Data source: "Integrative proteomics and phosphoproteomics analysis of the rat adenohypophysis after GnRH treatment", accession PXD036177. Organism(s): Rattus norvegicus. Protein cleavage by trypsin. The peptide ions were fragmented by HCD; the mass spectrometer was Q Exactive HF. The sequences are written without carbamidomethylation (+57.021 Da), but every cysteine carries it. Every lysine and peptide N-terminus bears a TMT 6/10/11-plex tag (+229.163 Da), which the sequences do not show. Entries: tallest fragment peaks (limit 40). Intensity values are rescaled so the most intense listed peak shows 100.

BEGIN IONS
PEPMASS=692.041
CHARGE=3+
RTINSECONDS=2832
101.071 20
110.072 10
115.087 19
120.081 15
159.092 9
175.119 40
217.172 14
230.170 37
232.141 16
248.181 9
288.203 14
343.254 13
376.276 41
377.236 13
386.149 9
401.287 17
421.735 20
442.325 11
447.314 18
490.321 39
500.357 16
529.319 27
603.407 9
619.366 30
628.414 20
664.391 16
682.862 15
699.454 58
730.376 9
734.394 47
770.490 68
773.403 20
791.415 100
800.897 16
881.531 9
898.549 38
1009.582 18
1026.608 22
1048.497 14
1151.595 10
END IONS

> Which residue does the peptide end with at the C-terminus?
It is arginine (R).

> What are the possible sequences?
1. FLEDGPCQQAAQVLIR (0.99)

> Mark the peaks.
m/z 791.415: b_5
m/z 770.490: y_7
m/z 699.454: y_6
m/z 734.394: b_4
m/z 175.119: y_1
m/z 490.321: b_2
m/z 898.549: y_8
m/z 230.170: intact tag
m/z 619.366: b_3
m/z 1026.608: y_9
m/z 628.414: y_5
m/z 773.403: b_5-H2O
m/z 101.071: imm Q
m/z 1009.582: y_9-NH3
m/z 401.287: y_3
m/z 500.357: y_4
m/z 120.081: imm F
m/z 1048.497: b_7
m/z 288.203: y_2
m/z 377.236: b_1
m/z 386.149: internal-PCQ

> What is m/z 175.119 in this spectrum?
That peak, m/z 175.119, is y_1: the last residue (R), charge 1+.

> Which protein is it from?
Pleckstrin homology domain interacting protein (Phip, F1M3B3), residues 22 to 37.

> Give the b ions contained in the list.
b1, b2, b3, b4, b5 and b7.